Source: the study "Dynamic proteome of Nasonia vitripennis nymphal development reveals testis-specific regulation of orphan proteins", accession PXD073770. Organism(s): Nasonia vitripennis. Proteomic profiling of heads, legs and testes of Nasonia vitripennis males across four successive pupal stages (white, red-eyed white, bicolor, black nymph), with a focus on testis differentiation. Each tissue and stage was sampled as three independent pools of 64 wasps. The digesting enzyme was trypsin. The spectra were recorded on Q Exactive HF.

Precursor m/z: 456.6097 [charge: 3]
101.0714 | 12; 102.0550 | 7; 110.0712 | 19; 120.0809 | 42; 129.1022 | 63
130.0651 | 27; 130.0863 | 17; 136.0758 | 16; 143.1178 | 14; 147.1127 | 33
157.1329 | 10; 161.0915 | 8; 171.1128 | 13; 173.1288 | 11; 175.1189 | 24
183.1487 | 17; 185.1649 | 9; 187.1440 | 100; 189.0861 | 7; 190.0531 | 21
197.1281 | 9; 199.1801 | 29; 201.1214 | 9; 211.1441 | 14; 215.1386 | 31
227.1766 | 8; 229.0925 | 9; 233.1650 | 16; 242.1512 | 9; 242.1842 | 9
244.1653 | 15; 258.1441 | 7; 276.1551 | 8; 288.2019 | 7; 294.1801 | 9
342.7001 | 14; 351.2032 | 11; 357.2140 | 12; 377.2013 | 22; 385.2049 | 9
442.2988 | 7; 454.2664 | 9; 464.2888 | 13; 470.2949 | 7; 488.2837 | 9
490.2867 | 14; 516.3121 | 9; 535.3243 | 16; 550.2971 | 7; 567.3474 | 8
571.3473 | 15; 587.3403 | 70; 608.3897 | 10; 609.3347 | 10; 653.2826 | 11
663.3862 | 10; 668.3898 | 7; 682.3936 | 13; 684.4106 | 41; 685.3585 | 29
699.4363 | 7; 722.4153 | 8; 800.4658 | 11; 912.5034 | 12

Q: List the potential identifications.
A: {"TILKDLPPLTEK": "secure"}

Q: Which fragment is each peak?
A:
  102.0550 E immonium
  129.1022 y1-H2O
  130.0863 y1-NH3
  147.1127 y1
  187.1440 a2
  197.1281 b2-H2O
  215.1386 b2
  258.1441 y2-H2O
  276.1551 y2
  342.7001 y6^2
  357.2140 LKD internal
  377.2013 y3
  454.2664 KDLP internal
  470.2949 ILKD internal
  490.2867 y4
  571.3473 b5
  587.3403 y5
  684.4106 precursor^2
  912.5034 y8

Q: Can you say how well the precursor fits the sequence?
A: Against the calculated m/z of 456.6097, the error is +0.1 ppm.

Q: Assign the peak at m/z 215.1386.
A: The identity of the m/z 215.1386 peak is b2: the first 2 residues (TI), charge 1+.